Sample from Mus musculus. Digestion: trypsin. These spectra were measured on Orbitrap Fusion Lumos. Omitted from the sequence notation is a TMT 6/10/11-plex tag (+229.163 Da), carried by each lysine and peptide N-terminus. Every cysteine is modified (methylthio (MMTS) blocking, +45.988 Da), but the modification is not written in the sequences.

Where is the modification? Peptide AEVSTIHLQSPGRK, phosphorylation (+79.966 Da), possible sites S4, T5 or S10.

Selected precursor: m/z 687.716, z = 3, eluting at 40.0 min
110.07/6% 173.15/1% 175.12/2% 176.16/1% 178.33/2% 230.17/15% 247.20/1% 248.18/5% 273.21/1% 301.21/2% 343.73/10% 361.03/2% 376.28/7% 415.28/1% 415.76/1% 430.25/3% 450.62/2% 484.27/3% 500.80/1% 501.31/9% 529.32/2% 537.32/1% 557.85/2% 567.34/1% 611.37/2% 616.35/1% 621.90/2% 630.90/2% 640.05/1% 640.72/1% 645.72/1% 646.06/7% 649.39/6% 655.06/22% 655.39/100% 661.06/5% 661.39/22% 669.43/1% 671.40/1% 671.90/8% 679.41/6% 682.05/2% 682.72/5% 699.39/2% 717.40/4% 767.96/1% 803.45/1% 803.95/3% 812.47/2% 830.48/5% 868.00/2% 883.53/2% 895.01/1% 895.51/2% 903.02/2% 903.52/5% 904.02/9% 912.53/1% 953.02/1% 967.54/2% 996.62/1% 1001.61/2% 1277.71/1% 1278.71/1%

On the basis of b7 2+ at 484.27, b5 at 717.40 and b6 at 830.48, the site that fits is S10, not T5. S10 accounts for b7 2+ at 484.27, b5 at 717.40 and b6 at 830.48, which S4 cannot do. The peptide is AEVSTIHLQS[+79.9663]PGRK; the site is S10.

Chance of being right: 0.99
Ions assigned: immonium H = 110.07; intact tag = 230.17; a1 = 273.21; b1 = 301.21; y4 2+ = 343.73; y1 = 376.28; b2 = 430.25; b7 2+ = 484.27; b3 = 529.32; y8-H3PO4 2+ = 567.34; b4 = 616.35; p-H3PO4 3+ = 655.06; y4-NH3 = 669.43; b5-H2O = 699.39; b5 = 717.40; b6-H2O = 812.47; b6 = 830.48; y6-H3PO4 = 883.53; b7 = 967.54; y7-H3PO4 = 996.62; b10-H3PO4 = 1277.71; b10-H3PO4 M+1 = 1278.71